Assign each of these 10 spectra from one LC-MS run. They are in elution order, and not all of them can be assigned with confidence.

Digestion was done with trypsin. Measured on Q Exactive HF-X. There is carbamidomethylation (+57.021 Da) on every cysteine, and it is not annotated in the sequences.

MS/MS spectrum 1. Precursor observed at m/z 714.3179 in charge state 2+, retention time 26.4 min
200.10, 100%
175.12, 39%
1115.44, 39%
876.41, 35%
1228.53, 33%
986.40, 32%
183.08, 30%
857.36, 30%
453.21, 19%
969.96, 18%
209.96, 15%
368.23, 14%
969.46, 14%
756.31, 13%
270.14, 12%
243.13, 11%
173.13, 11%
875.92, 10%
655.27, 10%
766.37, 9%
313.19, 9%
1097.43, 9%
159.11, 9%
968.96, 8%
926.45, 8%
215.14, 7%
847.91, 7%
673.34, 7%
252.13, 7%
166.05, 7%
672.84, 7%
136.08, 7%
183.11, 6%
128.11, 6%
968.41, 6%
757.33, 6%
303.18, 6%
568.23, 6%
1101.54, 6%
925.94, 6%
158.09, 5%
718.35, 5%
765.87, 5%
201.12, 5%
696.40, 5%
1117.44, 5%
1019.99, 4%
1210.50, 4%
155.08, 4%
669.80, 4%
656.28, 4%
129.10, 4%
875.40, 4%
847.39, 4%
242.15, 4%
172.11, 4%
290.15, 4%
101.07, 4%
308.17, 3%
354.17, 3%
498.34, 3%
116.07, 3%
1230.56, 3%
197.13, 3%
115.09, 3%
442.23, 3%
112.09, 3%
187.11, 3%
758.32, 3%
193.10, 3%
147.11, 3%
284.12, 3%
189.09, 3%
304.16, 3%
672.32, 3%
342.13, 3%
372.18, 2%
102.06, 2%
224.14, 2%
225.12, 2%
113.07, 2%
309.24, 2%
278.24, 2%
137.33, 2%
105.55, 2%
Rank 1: unassigned

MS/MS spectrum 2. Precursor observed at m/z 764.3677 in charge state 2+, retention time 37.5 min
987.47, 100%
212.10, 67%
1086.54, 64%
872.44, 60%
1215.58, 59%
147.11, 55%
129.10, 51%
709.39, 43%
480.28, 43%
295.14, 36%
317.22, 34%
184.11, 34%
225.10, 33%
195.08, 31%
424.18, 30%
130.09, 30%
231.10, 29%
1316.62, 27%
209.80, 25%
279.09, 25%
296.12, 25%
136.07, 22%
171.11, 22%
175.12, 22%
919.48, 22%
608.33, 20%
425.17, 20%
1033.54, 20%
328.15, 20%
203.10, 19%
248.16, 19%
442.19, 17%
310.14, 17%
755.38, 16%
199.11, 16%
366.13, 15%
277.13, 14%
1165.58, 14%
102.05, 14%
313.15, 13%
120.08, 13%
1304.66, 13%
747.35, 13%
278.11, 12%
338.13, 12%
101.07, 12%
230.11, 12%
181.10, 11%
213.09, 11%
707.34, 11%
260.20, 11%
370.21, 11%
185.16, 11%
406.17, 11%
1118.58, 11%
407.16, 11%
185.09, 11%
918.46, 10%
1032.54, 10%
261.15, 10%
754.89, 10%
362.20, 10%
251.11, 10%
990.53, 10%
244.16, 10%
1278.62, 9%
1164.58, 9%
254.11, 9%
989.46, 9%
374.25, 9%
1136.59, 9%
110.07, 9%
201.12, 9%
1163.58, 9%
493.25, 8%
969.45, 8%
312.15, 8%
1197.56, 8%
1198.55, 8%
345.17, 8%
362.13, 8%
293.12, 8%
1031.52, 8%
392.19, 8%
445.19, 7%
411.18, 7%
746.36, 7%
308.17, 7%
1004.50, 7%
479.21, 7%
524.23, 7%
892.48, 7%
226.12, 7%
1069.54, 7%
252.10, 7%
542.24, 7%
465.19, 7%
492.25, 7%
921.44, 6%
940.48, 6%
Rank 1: none found

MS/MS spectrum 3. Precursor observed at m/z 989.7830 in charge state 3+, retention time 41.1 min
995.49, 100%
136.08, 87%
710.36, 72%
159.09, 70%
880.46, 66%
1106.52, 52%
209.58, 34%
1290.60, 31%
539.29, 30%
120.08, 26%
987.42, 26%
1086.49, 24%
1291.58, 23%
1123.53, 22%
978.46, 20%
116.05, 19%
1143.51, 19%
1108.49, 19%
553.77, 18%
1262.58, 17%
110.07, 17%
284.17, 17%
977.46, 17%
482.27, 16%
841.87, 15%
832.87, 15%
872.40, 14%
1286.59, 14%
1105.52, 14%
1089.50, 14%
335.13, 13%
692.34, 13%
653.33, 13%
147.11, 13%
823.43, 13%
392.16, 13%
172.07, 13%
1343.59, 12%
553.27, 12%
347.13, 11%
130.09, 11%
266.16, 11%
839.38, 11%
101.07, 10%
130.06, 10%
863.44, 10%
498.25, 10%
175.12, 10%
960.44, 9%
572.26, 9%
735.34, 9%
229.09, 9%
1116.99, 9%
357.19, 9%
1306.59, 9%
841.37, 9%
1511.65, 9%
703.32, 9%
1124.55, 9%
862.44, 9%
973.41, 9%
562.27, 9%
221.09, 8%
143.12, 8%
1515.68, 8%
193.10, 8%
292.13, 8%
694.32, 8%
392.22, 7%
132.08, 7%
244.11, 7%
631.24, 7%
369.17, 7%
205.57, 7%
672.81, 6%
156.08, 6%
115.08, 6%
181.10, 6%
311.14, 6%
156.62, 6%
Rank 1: LGWSQYHDVGFYGNGYQN[Deamidated]GIGNGPTHK
Estimated confidence: 98%
Molecular formula: C134H183N37O41 | Monoisotopic mass: 2966.3372 Da | Precursor error: -3.4 ppm | Cleavages seen: 19 of 26 | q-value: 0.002
Matched peaks: 101.07: immonium Q, 110.07: immonium H, 120.08: immonium F, 130.09: y1-NH3, 136.08: immonium Y, 143.12: a2, 147.11: y1, 159.09: immonium W, 172.07: int(GN), 193.10: int(YG-CO), 221.09: int(YG), 229.09: int(GNG), 244.11: int(GW), 266.16: y2-H2O, 284.17: y2, 292.13: int(QY), 311.14: int(FY), 335.13: int(YGN), 357.19: b3, 392.16: int(YGNG), 482.27: y4, 498.25: y10 2+, 539.29: y5, 553.27: y11-H2O 2+, 553.77: y11-NH3 2+, 562.27: y11 2+, 572.26: b10 2+, 653.33: y6, 692.34: y7-H2O, 710.36: y7, 735.34: b6, 823.43: y8, 832.87: b15-NH3 2+, 839.38: y16 2+, 841.37: b15 2+, 841.87: b15 2+ iso1, 862.44: y9-H2O, 863.44: y9-NH3, 872.40: b7, 880.46: y9, 977.46: y10-H2O, 978.46: y10-NH3, 987.42: b8, 995.49: y10, 1086.49: b9, 1105.52: y11-H2O, 1106.52: y11-NH3, 1108.49: y21-NH3 2+, 1116.99: y21 2+, 1123.53: y11, 1143.51: b10, 1262.58: y23 2+, 1286.59: y12, 1290.60: b11

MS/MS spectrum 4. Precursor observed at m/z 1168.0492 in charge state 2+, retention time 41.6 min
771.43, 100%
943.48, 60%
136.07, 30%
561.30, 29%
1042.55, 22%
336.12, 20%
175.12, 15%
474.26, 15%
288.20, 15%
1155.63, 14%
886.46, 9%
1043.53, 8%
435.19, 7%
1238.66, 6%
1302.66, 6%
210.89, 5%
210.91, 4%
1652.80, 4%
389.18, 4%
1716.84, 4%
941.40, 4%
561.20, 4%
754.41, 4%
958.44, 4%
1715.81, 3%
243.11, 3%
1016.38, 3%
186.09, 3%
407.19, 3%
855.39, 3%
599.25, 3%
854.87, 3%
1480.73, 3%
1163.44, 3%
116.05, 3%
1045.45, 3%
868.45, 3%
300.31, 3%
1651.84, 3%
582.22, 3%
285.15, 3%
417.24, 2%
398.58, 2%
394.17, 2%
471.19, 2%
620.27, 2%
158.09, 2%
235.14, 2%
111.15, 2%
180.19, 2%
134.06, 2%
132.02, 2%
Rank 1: unknown

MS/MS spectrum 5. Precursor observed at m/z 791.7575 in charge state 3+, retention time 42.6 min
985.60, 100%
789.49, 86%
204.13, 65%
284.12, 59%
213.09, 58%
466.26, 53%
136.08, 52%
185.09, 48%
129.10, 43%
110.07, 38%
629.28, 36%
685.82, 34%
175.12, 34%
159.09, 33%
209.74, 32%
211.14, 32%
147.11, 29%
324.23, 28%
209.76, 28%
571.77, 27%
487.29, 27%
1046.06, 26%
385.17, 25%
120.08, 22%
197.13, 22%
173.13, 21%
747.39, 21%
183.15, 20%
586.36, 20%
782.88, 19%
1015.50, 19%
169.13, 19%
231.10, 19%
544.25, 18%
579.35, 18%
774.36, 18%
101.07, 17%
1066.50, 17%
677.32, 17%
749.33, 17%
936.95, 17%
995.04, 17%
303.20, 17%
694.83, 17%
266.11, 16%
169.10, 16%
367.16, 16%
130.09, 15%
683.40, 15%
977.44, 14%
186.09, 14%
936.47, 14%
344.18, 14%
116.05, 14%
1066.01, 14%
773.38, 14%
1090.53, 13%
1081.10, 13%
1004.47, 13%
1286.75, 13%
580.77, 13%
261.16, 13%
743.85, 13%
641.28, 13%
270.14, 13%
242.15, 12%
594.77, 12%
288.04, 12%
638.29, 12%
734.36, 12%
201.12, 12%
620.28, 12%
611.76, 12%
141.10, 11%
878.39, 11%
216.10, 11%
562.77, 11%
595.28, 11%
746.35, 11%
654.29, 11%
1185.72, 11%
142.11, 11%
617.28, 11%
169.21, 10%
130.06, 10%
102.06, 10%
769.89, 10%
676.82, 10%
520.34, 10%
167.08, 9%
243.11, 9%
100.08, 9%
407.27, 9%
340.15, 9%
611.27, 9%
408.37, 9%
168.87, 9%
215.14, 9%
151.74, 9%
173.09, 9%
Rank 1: DPATGQAHTAHTSLPVPLIYVGK
Estimated confidence: 99%
Molecular formula: C107H169N29O32 | Monoisotopic mass: 2372.2488 Da | Precursor error: +0.8 ppm | Cleavages seen: 14 of 22 | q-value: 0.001
Matched peaks: 101.07: immonium Q, 110.07: immonium H, 129.10: y1-H2O, 130.09: y1-NH3, 136.08: immonium Y, 141.10: int(PA-CO), 147.11: y1, 169.10: int(PA), 169.13: int(PV-CO), 173.09: int(AT), 173.13: int(SL-CO), 183.15: int(LP-CO), 185.09: a2, 186.09: int(GQ), 197.13: int(PV), 201.12: int(SL), 204.13: y2, 211.14: int(LP), 213.09: b2, 266.11: b3-H2O, 270.14: int(PAT), 284.12: b3, 303.20: y3, 324.23: int(PLI), 367.16: b4-H2O, 385.17: b4, 466.26: y4, 487.29: int(PLIY), 544.25: b11 2+, 579.35: y5, 586.36: int(PLIYV), 594.77: b12 2+, 629.28: b13-H2O 2+, 638.29: b13 2+, 641.28: b7, 685.82: b14-H2O 2+, 694.83: b14 2+, 734.36: b15-H2O 2+, 789.49: y7, 985.60: y9, 995.04: y19 2+, 1081.10: y21 2+, 1185.72: y11, 1286.75: y12

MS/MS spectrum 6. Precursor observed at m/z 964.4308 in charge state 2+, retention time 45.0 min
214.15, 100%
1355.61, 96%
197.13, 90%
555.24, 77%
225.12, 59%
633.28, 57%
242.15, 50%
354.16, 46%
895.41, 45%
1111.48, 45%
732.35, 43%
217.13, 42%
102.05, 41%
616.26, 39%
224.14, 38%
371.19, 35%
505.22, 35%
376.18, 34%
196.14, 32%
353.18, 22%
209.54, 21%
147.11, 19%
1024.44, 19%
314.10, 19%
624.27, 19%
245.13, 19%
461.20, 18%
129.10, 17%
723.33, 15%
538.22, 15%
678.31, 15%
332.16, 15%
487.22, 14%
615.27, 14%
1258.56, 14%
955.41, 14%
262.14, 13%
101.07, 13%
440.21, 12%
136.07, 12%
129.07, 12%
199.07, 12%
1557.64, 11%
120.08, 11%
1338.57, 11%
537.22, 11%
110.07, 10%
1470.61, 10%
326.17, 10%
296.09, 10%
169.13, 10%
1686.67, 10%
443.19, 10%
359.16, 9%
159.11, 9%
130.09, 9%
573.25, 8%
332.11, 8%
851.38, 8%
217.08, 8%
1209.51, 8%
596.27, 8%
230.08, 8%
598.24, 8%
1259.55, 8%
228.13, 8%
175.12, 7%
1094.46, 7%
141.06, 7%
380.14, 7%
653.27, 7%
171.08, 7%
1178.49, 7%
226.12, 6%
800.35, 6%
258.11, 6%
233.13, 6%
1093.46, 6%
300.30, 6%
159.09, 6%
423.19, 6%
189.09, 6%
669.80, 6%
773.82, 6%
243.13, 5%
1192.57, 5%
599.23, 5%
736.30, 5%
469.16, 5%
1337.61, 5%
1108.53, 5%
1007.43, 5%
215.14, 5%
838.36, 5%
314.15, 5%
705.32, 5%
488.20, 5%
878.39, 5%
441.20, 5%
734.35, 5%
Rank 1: unassigned

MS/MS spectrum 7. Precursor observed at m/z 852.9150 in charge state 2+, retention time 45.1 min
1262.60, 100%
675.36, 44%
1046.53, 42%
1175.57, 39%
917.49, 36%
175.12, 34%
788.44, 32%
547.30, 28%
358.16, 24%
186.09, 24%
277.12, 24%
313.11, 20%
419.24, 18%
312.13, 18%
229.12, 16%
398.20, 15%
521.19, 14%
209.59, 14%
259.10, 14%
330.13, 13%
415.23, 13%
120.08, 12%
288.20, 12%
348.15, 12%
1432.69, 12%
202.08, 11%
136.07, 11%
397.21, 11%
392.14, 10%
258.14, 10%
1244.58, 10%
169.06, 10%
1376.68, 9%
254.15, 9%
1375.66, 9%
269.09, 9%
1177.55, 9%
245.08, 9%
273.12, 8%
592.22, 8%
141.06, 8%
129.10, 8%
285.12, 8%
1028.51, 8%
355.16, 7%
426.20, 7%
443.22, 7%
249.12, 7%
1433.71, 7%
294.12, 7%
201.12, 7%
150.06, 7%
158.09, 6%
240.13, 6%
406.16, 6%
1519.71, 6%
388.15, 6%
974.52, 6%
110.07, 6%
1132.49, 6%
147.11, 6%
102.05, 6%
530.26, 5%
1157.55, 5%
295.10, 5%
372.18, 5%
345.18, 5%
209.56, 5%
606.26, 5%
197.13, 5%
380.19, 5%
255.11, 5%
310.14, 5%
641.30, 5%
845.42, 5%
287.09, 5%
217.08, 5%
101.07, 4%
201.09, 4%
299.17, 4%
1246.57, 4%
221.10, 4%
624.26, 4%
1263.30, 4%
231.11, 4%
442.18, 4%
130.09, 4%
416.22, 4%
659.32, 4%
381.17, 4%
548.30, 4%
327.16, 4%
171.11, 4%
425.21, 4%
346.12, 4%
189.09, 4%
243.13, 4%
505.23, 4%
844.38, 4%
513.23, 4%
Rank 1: unidentified

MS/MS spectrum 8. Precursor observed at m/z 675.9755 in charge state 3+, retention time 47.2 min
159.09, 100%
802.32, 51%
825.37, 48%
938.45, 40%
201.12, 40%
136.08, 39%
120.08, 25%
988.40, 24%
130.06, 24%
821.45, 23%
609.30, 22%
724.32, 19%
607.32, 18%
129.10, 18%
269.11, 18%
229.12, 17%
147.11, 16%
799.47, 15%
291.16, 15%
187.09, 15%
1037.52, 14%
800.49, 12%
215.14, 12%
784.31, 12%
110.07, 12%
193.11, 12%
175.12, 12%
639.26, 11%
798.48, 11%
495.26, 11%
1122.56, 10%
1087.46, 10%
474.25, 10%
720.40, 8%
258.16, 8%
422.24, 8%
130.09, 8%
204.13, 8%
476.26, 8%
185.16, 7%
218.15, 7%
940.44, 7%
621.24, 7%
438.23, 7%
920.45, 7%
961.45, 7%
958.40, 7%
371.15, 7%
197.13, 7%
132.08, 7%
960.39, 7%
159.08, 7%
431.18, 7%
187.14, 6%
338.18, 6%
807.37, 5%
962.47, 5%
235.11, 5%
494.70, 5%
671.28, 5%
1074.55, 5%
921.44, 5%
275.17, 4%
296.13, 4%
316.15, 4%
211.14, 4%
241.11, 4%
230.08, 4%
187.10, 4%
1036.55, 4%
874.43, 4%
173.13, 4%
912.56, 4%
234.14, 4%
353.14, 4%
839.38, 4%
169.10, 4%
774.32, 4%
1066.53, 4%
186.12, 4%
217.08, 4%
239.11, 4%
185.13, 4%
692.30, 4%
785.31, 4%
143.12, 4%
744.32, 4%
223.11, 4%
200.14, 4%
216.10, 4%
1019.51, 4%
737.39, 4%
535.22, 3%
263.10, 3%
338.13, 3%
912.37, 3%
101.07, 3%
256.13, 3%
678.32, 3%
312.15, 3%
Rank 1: HMPDGTYWVLTDNGFGSK selected as M+1
Estimated confidence: 99%
Molecular formula: C91H129N23O28S | Monoisotopic mass: 2023.9098 Da | Cleavages seen: 13 of 17 | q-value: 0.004
Matched peaks: 110.07: immonium H, 120.08: immonium F, 129.10: y1-H2O, 130.09: y1-NH3, 136.08: immonium Y, 147.11: y1, 159.08: int(GT), 159.09: immonium W, 187.14: int(LT-CO), 197.13: int(LT-H2O), 215.14: int(LT), 217.08: int(TD), 230.08: int(DN), 234.14: y2, 241.11: a2, 269.11: b2, 291.16: y3, 438.23: y4, 494.70: b8 2+, 495.26: y5, 609.30: y6, 621.24: b6-H2O, 639.26: b6, 724.32: y7, 774.32: a7, 784.31: b7-H2O, 802.32: b7, 807.37: y8-H2O, 825.37: y8, 920.45: y9-H2O, 921.44: y9-NH3, 938.45: y9, 960.39: a8, 988.40: b8, 1019.51: y10-H2O, 1037.52: y10, 1087.46: b9

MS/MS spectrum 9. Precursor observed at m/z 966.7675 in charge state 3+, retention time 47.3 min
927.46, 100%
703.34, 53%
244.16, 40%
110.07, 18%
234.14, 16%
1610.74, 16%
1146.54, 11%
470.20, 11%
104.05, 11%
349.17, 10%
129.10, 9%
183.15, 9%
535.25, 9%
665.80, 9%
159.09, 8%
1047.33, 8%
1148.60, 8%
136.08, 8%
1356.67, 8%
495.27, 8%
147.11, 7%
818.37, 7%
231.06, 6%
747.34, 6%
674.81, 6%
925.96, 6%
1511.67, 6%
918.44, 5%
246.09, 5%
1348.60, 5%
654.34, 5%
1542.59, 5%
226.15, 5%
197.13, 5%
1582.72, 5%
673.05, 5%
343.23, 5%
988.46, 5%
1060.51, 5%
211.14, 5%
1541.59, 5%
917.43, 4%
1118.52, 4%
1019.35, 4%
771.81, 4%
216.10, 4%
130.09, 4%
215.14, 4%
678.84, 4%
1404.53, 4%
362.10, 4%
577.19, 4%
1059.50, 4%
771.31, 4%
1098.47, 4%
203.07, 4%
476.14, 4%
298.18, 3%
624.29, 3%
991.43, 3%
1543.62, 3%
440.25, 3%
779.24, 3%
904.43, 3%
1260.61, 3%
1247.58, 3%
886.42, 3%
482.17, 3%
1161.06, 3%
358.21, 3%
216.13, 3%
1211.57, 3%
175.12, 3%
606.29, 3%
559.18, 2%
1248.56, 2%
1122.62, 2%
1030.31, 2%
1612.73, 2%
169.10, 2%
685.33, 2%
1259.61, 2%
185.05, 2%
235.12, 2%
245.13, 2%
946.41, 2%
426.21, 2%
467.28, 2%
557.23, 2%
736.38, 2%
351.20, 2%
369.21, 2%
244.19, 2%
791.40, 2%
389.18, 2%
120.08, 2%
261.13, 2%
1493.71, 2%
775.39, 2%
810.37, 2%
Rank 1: DDMNTSDMHPFIHPLSAAVDPAWDSK selected as M+1
Estimated confidence: 99%
Molecular formula: C126H185N33O42S2 | Monoisotopic mass: 2896.2796 Da | Cleavages seen: 20 of 25 | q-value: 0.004
Matched peaks: 104.05: immonium M, 110.07: immonium H, 120.08: immonium F, 129.10: y1-H2O, 130.09: y1-NH3, 147.11: y1, 159.09: immonium W, 203.07: a2, 216.13: y2-H2O, 231.06: b2, 234.14: y2, 298.18: int(PLS), 349.17: y3, 358.21: int(PFI), 362.10: b3, 369.21: int(PLSA), 440.25: int(PLSAA), 470.20: int(DPAW), 476.14: b4, 495.27: int(HPFI), 535.25: y4, 557.23: int(PAWDS), 559.18: b5-H2O, 577.19: b5, 606.29: y5, 678.84: y13 2+, 685.33: y6-H2O, 703.34: y6, 771.31: b13 2+, 771.81: b13 2+ iso1, 779.24: b7, 818.37: y7, 917.43: y8, 918.44: y8 iso1, 925.96: y17 2+, 946.41: b17-H2O 2+, 988.46: y9, 1019.35: a9, 1030.31: b9-NH3, 1047.33: b9, 1059.50: y10, 1060.51: y10 iso1, 1146.54: y11, 1161.06: y21 2+, 1211.57: y22 2+, 1259.61: y12, 1260.61: y12 iso1, 1356.67: y13, 1404.53: b12, 1493.71: y14, 1541.59: b13, 1542.59: b13 iso1

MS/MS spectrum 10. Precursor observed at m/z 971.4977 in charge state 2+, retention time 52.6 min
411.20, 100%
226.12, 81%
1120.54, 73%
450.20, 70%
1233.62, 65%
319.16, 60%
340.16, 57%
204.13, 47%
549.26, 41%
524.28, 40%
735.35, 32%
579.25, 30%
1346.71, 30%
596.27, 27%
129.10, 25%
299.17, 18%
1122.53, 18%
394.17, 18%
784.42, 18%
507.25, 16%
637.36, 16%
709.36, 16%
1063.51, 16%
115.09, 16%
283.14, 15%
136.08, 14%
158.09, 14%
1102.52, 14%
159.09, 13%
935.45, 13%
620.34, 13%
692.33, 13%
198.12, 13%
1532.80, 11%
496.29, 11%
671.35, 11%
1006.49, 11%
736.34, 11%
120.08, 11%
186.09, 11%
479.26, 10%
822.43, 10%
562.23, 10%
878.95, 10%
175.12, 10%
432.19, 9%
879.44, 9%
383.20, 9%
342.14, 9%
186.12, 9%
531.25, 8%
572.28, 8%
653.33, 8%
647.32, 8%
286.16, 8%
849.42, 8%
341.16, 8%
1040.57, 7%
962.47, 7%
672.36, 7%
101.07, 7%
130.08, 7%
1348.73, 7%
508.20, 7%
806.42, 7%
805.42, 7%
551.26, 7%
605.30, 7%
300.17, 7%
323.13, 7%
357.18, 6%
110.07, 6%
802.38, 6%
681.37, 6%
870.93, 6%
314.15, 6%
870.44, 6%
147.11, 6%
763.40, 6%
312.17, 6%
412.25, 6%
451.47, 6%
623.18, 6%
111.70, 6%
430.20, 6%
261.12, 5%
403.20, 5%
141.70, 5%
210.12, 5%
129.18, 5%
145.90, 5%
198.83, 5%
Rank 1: NAPQNAIIGGASLWVMN[Deamidated]GK
Estimated confidence: 99%
Molecular formula: C85H136N24O26S | Monoisotopic mass: 1940.9778 Da | Precursor error: +1.6 ppm | Cleavages seen: 15 of 18 | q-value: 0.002
Matched peaks: 101.07: immonium Q, 129.10: y1-H2O, 130.08: y1-NH3, 147.11: y1, 158.09: a2, 159.09: immonium W, 186.09: b2, 186.12: y2-H2O, 198.12: int(PQ-CO), 204.13: y2, 226.12: int(PQ), 283.14: b3, 299.17: int(NAI), 300.17: int(LW), 314.15: int(QNA), 319.16: y3, 340.16: int(PQN), 383.20: a4, 394.17: b4-NH3, 411.20: b4, 412.25: int(NAII), 432.19: y4-H2O, 450.20: y4, 524.28: int(PQNAI), 549.26: y5, 579.25: b6-NH3, 596.27: b6, 637.36: int(PQNAII), 681.37: a7, 692.33: b7-NH3, 709.36: b7, 735.35: y6, 805.42: b8-NH3, 806.42: b8-NH3 iso1, 822.43: b8, 870.44: y17-NH3 2+, 878.95: y17 2+, 935.45: y8, 1006.49: y9, 1063.51: y10, 1102.52: y11-H2O, 1120.54: y11, 1233.62: y12, 1346.71: y13